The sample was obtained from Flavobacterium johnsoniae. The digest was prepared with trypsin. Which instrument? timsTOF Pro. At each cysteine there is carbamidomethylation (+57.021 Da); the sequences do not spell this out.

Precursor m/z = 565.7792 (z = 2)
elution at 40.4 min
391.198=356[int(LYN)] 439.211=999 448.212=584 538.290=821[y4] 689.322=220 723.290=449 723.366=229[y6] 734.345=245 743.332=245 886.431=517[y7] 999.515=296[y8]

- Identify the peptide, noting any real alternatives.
    MLYNAVYEK, 99%

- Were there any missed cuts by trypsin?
  No.

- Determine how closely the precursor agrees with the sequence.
  The error is -3.5 ppm relative to the theoretical m/z of 565.7812.

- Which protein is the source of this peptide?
  Lipoprotein (Fjoh_4478, A5FBE8), residues 148 to 156.